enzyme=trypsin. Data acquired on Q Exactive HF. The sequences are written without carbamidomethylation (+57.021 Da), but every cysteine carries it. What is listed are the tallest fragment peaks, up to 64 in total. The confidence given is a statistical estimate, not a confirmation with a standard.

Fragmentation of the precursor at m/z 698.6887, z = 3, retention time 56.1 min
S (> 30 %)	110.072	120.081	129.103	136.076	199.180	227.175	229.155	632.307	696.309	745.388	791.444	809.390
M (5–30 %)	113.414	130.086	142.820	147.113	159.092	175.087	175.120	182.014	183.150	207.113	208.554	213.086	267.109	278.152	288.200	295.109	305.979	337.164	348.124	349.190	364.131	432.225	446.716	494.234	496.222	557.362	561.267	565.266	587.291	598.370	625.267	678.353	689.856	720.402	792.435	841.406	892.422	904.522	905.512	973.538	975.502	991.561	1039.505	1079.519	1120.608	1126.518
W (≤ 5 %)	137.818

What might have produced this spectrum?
{"LLVEHQAISFM[+15.9949]LAEM[+15.9949]AMK": "98%"}

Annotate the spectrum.
110.072 imm H; 120.081 imm F; 129.103 y1-H2O; 130.086 y1-NH3; 147.113 y1; 199.180 a2; 227.175 b2; 267.109 int. EH; 278.152 y2; 295.109 int. FM[+15.9949]; 337.164 int. HQA; 348.124 int. AEM[+15.9949]; 349.190 y3; 432.225 y4-CH4SO; 494.234 int. VEHQ; 496.222 y4; 561.267 y5-CH4SO; 625.267 y5; 632.307 y6-CH4SO; 696.309 y6; 720.402 b6; 745.388 y7-CH4SO; 791.444 b7; 809.390 y7; 892.422 y8-CH4SO; 904.522 b8; 973.538 b9-H2O; 991.561 b9; 1120.608 b10-H2O

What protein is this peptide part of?
Medium-chain specific acyl-CoA dehydrogenase, mitochondrial (ACADM, P11310), residues 312 to 329.